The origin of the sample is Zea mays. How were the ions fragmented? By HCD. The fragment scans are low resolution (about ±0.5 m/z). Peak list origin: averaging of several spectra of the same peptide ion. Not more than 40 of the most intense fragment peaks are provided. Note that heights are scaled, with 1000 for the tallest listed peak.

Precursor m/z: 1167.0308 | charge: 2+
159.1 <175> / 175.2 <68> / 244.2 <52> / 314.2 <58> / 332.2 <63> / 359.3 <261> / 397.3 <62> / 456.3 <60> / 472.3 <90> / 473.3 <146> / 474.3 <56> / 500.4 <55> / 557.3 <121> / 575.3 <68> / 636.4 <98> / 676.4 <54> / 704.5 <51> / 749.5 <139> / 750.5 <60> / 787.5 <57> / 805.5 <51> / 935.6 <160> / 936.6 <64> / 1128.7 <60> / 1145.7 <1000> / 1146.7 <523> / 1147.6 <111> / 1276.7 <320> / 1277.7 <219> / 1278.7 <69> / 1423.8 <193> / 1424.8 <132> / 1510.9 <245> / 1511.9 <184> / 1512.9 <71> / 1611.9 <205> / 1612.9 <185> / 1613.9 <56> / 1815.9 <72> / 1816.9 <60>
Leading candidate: ESDWGFTSFMPLGELYNPSR (99%)
Modified residues: none
Elemental formula: C106H149N25O33S
Explained intensity: 90%
Cleavages seen: 14 of 19
Order taken from the database: E1-D3, P11-L12, G13-E14, P18-S19
Peaks accounted for: 159.1 imm W; 175.2 y1; 244.2 y2-H2O; 314.2 b3-H2O; 332.2 b3; 359.3 y3; 456.3 y4-NH3; 473.3 y4; 474.3 y4 iso1; 500.4 b4-H2O; 557.3 b5-H2O; 575.3 b5; 636.4 y5; 704.5 b6-H2O; 749.5 y6; 750.5 y6 iso1; 805.5 b7-H2O; 935.6 y8; 936.6 y8 iso1; 1128.7 y10-NH3; 1145.7 y10; 1146.7 y10 iso1; 1276.7 y11; 1277.7 y11 iso1; 1423.8 y12; 1424.8 y12 iso1; 1510.9 y13; 1511.9 y13 iso1; 1611.9 y14; 1612.9 y14 iso1; 1815.9 y16; 1816.9 y16 iso1